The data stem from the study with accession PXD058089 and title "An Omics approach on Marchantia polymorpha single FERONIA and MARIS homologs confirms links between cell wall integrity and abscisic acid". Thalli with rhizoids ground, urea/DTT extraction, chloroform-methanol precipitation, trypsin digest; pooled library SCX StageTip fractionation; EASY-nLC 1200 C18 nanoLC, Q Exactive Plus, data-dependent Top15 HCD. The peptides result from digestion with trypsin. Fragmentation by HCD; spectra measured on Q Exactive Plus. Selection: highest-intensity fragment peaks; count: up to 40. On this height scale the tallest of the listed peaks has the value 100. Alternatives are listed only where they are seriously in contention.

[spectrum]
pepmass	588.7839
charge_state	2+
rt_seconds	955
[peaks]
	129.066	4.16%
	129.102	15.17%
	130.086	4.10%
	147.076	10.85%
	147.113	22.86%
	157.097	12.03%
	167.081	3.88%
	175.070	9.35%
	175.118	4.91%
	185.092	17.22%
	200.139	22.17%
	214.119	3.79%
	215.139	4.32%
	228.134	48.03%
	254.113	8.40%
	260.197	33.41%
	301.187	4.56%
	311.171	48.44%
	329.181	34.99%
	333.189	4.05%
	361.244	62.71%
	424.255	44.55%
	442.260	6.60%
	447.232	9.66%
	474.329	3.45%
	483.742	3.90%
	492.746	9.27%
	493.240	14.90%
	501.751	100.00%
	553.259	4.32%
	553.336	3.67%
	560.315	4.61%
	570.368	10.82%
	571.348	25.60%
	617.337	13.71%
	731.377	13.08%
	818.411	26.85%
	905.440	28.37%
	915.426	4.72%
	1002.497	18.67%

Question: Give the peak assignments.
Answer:
y1 175.118
y3 333.189
y4 447.232
y5 560.315
y6 617.337
y7 731.377
y8 818.411
y9 905.440
y10 1002.497
y10++ 501.751
b2 175.070
y10-H2O++ 492.746
y10-NH3++ 493.240
b3-H2O 254.113
a2 147.076

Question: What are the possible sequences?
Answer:
  SSPSSNGLNSAR [99%]

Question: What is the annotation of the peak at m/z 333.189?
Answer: The signal at m/z 333.189 is annotated y3: the last 3 residues (SAR), charge 1+.

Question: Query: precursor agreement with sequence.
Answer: Calc. m/z 588.7838, error +0.1 ppm.

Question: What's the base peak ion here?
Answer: m/z 501.751 is identified as y10++, representing the last 10 residues (PSSNGLNSAR), charge 2+.

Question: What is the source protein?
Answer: Ig-like domain-containing protein (MARPO_0023s0068, A0A2R6XCJ3), residues 354 to 365.